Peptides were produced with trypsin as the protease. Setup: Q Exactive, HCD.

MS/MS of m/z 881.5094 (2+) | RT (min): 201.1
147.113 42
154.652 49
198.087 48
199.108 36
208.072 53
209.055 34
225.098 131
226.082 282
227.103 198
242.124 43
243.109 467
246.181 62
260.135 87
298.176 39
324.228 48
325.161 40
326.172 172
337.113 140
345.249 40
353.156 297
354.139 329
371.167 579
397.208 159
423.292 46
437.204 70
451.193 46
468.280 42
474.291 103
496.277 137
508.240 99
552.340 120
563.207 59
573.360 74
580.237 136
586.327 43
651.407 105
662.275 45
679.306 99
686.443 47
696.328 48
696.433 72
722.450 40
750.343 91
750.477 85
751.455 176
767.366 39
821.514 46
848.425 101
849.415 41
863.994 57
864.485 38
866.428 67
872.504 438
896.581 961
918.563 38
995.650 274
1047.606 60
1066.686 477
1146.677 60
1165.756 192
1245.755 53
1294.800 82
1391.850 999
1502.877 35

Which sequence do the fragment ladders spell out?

The neutral mass of the precursor (m/z 881.5094, 2+) is 1761.004 Da.

Beginning at water plus a proton (19.018), read the y ions from the C-terminus:
y1 147.113: +128.095 = K
y2 246.181: +99.068 = V
y3 345.249: +99.068 = V
y4 474.291: +129.042 = E
y5 573.360: +99.069 = V
y6 686.443: +113.083 = L/I
y8 896.581: +210.138 = a gap that fits L/I + P (order open)
y9 995.650: +99.069 = V
y10 1066.686: +71.036 = A
y11 1165.756: +99.070 = V
y12 1294.800: +129.044 = E
y13 1391.850: +97.050 = P
Final y -> MH+: 370.16 = an open gap

Take a proton (1.007) as the start and read the b series from the N-terminus:
b2 243.109: +242.102 = a gap that fits N + Q (order open)
b3 371.167: +128.058 = Q
b? 696.328: +325.161 = an open gap
b? 767.366: +71.038 = A
b? 866.428: +99.062 = V

That gives [242.102 Da]QPEVAV[210.138 Da]LVEVVK; these steps do not settle the rest. Read L as L or I.

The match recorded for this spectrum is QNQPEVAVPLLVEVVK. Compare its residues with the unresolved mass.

QN accounts for the 242.102 gap (calc. 242.102).
PL accounts for the 210.138 gap (calc. 210.137).
Total: 1761.004 Da calculated, 1761.004 Da from the precursor.

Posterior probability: 99%
What each peak is: y_1 = 147.113; PE-CO internal = 199.108; b_2-H2O = 225.098; b_2-NH3 = 226.082; PE internal = 227.103; b_2 = 243.109; y_2 = 246.181; PLL internal = 324.228; PEV internal = 326.172; y_3 = 345.249; b_3-H2O = 353.156; b_3-NH3 = 354.139; b_3 = 371.167; PEVA internal = 397.208; VPLL internal = 423.292; b_4-NH3 = 451.193; y_4 = 474.291; PEVAV internal = 496.277; PLLVE internal = 552.340; y_5 = 573.360; b_5-NH3 = 580.237; PLLVEV internal = 651.407; b_6-NH3 = 679.306; y_6 = 686.443; b_6 = 696.328; y_13++ = 696.433; b_7-NH3 = 750.343; y_14-H2O++ = 751.455; b_7 = 767.366; b_8-H2O = 848.425; b_8-NH3 = 849.415; b_8 = 866.428; precursor-H2O++ = 872.504; y_8 = 896.581; y_9 = 995.650; y_10 = 1066.686; y_11 = 1165.756; y_12 = 1294.800; y_13 = 1391.850; y_14-NH3 = 1502.877